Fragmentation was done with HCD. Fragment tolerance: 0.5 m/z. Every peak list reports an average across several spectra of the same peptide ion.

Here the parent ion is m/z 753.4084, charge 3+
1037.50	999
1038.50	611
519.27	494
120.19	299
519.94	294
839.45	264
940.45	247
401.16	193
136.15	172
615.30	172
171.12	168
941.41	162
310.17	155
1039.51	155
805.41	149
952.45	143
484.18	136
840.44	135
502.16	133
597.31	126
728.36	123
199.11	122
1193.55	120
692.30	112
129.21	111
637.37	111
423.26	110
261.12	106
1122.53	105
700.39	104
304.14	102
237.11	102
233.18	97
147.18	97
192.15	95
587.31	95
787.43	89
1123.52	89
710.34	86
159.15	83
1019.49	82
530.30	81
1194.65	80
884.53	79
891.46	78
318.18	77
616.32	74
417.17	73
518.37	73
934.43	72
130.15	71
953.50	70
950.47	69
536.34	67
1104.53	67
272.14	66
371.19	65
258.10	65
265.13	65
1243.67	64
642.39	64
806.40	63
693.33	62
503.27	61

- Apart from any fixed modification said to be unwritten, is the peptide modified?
  Modifications to report: none.

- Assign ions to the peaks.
  120.19: immonium F; 147.18: y1+; 159.15: immonium W; 237.11: a2+; 265.13: b2+; 304.14: b3-H2O+; 310.17: y2+; 417.17: b4-H2O+; 423.26: y3+; 518.37: y4-H2O+; 519.27: y9++ or y4-NH3+; 536.34: y4+; 597.31: y11++; 637.37: y5+; 692.30: b6+; 693.33: b6+ 13C; 710.34: b13++; 787.43: b7-H2O+; 805.41: b7+; 806.40: b7+ 13C; 839.45: y7+; 840.44: y7+ 13C; 934.43: b8-H2O+; 940.45: y8+; 941.41: y8+ 13C; 952.45: b8+; 953.50: b8+ 13C; 1019.49: y9-H2O+; 1037.50: y9+; 1038.50: y9+ 13C; 1104.53: b10-H2O+; 1122.53: b10+; 1123.52: b10+ 13C; 1193.55: y11+; 1194.65: y11+ 13C

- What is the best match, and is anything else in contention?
  1. YTGLAWLFLGVPTSDTLLYK	almost certain

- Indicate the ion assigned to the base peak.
  Ion: y9+. m/z: 1037.50. Corresponds to the last 9 residues (PTSDTLLYK), charge 1+.

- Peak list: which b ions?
  b2, b6, b7, b8, b10 and b13.

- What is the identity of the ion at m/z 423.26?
  At m/z 423.26: y3+, corresponding to the last 3 residues (LYK), charge 1+.